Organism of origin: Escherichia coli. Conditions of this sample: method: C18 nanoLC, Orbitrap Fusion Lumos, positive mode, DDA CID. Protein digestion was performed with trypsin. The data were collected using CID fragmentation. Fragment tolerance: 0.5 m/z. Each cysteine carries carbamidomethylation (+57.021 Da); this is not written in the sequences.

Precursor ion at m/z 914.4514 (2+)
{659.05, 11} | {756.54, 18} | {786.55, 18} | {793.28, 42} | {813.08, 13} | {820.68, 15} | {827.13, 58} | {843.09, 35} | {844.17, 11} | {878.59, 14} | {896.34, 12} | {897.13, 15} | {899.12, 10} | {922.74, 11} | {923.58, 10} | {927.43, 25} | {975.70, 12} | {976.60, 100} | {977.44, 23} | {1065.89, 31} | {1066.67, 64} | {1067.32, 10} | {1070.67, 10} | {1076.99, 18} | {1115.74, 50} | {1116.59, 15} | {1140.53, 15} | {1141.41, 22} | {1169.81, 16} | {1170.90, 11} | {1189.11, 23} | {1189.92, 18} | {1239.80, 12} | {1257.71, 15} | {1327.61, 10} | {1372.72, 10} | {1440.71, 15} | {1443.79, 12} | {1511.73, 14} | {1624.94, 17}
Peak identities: 1257.71 (y13), 1372.72 (y14), 1443.79 (y15), 1141.41 (b12), 1327.61 (b14), 1440.71 (b15), 1511.73 (b16), 1624.94 (b17)
Leading candidate: GDVLADGPSTDLGELALGQ, very likely
Modified residues: none
Calculated mass: 1826.8898 Da
Error: -0.8 ppm
Bonds covered: 8 of 18
From protein: DNA-directed RNA polymerase subunit beta (rpoB, P0A8V4)
Measured neutral mass: 1826.888 Da